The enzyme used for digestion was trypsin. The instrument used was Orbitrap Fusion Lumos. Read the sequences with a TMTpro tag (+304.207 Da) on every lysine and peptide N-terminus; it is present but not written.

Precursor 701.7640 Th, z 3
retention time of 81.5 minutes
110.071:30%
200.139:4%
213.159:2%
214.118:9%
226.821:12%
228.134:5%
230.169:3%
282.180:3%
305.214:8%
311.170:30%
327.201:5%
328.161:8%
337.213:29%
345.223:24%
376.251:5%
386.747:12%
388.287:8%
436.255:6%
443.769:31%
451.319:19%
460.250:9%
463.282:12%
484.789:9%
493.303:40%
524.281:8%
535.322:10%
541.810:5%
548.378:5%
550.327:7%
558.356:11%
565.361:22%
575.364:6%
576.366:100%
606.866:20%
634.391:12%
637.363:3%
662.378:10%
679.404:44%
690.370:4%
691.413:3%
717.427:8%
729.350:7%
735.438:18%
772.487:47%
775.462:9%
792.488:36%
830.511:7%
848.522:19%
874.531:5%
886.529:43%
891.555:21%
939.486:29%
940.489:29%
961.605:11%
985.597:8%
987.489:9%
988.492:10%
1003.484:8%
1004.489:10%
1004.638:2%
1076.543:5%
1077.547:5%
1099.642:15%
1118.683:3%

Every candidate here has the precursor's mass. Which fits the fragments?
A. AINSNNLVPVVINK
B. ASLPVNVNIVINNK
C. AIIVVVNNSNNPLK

B

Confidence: firm
Fragment ions: 451.319 (y1 +K); 565.361 (y2 +N); 679.404 (y3 +N); 792.488 (y4 +I); 891.555 (y5 +V); 1004.638 (y6 +I); 1118.683 (y7 +N); 376.251 (b1 +A); 463.282 (b2 +S); 576.366 (b3 +L); 772.487 (b5 +PV); 886.529 (b6 +N); 985.597 (b7 +V); 1099.642 (b8 +N); 662.378 (y3-NH3); 775.462 (y4-NH3); 874.531 (y5-NH3); 558.356 (b3-H2O); 200.139 (int(NI-CO)); 213.159 (int(IV)); 214.118 (int(VN)); 228.134 (int(NI)); 311.170 (int(PVN)); 327.201 (int(VNI)); 328.161 (int(NVN)); 524.281 (int(PVNVN)); 637.363 (int(PVNVNI)); 305.214 (intact tag)
Likely co-fragmented peptide: MVVTLIHPIAM(ox)DDGLR, charge 3, m/z 701.05; its peaks: 345.223 (y3); 460.250 (y4); 535.322 (b2); 634.391 (b3); 735.438 (b4); 848.522 (b5); 961.605 (b6); 1003.484 (y9)